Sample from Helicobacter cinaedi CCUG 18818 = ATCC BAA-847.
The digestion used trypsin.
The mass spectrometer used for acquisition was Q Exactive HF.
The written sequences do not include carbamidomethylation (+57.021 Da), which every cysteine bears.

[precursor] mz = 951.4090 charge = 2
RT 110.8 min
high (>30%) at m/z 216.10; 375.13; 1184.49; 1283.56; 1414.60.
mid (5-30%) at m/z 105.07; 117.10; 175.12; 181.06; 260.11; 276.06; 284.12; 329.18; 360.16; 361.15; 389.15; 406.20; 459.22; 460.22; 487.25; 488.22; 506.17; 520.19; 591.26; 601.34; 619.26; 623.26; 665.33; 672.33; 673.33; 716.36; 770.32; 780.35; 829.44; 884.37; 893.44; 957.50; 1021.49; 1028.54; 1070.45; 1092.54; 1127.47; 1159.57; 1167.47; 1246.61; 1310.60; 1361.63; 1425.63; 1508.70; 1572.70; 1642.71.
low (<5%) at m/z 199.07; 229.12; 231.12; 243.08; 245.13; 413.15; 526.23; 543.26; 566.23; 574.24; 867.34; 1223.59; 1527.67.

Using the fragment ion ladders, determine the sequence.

The precursor has m/z 951.4090 and charge 2+, which gives a neutral mass of 1900.803 Da.

y ions in order from the C-terminus, measured from water plus a proton (19.018):
y1 175.12: +156.10 = R
y(n) 406.20: +231.08 = possibly A + C(+57.02)
y(n) 566.23: +160.03 = C(+57.02)
y(n) 623.26: +57.03 = G
y(n) 770.32: +147.06 = F
y(n) 884.37: +114.05 = N
y(n) 1070.45: +186.08 = W
y(n) 1127.47: +57.02 = G
y(n) 1184.49: +57.02 = G
y(n) 1283.56: +99.07 = V
y(n) 1414.60: +131.04 = M
y(n) 1527.67: +113.07 = L/I
y(n) 1642.71: +115.04 = D
What is left from the last y ion to MH+: 259.10 = possibly C(+57.02) + V, or M + Q

b series | from N-terminus | start H+ (1.007):
b2 260.11: +259.10 = possibly C(+57.02) + V, or M + Q
b3 375.13: +115.02 = D
b4 488.22: +113.09 = L/I
b5 619.26: +131.04 = M

Partial sequence: {259.10}DLMVGGWNFGC{231.08}R. L = Leu or Ile.

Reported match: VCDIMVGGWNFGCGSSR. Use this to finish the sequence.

Gap 259.10 -> VC(cam) (259.099)
Gap 231.08 -> GSS (231.086)
Whole peptide: calculated 1900.802 Da, measured 1900.803.

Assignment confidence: very strong
Interpreted peaks:
y1 175.12
internal DI 229.12
internal MV 231.12
internal IM 245.13
b2 260.11
internal CD 276.06
internal DIM 360.16
b3 375.13
internal CDI 389.15
y4 406.20
internal DIMV 459.22
a4 460.22
b4 488.22
internal CDIM 520.19
y5 566.23
a5 591.26
b5 619.26
y6 623.26
y7 770.32
y8-NH3 867.34
y8 884.37
y9 1070.45
y10 1127.47
y11 1184.49
y12 1283.56
y13 1414.60
y14 1527.67
y15 1642.71